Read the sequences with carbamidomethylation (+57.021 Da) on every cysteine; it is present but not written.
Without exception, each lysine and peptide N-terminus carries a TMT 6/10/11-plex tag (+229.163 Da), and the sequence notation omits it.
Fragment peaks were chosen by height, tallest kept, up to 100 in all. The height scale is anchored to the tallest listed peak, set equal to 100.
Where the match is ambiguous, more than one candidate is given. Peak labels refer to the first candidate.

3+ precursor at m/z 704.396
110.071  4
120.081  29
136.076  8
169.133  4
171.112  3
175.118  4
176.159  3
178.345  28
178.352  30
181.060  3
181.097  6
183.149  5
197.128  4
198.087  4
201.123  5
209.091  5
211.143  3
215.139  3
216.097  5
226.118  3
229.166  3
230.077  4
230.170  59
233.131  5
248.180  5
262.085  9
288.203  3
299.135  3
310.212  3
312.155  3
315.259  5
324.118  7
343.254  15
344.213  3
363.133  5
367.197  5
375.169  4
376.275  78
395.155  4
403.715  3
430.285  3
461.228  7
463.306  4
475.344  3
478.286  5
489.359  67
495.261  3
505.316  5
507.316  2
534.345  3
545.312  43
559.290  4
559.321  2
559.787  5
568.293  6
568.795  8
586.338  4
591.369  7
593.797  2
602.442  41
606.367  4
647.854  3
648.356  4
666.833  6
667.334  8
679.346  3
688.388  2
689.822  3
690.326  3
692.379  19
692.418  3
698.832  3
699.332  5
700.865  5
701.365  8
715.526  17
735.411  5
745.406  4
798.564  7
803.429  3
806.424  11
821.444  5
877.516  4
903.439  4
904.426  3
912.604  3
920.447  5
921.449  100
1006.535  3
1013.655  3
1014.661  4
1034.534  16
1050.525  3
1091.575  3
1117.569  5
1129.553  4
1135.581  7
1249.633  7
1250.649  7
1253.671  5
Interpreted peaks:
- y1, 376.275
- y2, 489.359
- y3, 602.442
- y4, 715.526
- b1, 343.254
- b2, 430.285
- b3, 545.312
- b4, 692.379
- b5, 806.424
- b6, 921.449
- b7, 1034.534
- b8, 1135.581
- b9, 1249.633
- y5-CH4SO, 798.564
- y6-CH4SO, 912.604
- y7-CH4SO, 1013.655
- b6-H2O, 903.439
- b6-NH3, 904.426
- b8-H2O, 1117.569
- a1, 315.259
- a7, 1006.535
- int(IT-H2O), 197.128
- int(TN-H2O), 198.087
- int(IT), 215.139
- int(TN), 216.097
- int(ND), 230.077
- int(NM[Oxidation]), 262.085
- int(TNM[Oxidation]), 363.133
- int(NM[Oxidation]L), 375.169
- immonium F, 120.081
- cleaved tag, 230.170
- y7-CH4SO isotope, 1014.661
Putative IDs:
* LSDFNDITNM[Oxidation]LLLK (confidence 99%)
Theoretical neutral mass: 2110.1750 Da
Cleavages seen: 13 of 13
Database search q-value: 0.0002
From protein: DNA-dependent protein kinase catalytic subunit (PRKDC, P78527)
Protein positions: 3656-3669
Neutral mass: 2110.166 Da

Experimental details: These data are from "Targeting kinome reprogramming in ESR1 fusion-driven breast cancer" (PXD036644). Species in the dataset: Homo sapiens and Mus musculus. Conditions of this sample: material: patient-derived xenograft tumor; clinical group: ER-positive breast cancer; fraction: 05. Digestion: trypsin. Fragmentation: HCD; instrument: LTQ Orbitrap.